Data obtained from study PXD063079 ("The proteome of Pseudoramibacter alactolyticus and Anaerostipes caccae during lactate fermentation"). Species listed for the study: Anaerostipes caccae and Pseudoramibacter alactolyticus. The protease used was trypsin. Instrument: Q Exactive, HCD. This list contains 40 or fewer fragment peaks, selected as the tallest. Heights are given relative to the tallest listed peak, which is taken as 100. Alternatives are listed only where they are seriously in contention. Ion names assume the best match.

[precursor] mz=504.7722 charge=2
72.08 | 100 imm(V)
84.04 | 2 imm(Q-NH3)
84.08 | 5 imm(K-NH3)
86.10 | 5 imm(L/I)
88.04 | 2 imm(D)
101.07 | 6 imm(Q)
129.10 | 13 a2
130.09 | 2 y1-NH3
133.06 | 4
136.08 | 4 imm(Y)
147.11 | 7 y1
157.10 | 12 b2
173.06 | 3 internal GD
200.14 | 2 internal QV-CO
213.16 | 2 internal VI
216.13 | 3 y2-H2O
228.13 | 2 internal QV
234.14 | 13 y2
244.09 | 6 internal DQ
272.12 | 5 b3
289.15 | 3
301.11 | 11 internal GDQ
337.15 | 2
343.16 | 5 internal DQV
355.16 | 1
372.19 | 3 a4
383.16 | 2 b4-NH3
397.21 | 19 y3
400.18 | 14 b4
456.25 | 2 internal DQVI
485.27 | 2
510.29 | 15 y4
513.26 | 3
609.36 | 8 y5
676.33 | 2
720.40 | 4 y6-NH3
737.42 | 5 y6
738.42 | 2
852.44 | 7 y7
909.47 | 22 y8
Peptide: VGDQVIYSK
Match probability: 0.99
Competing matches: none in contention
PTMs: none | Formula: C45H73N11O15 | Mass error: +1.1 ppm | Bond coverage: 8 of 8 | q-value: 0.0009 | Organism: Pseudoramibacter alactolyticus | Order not shown by the fragments: none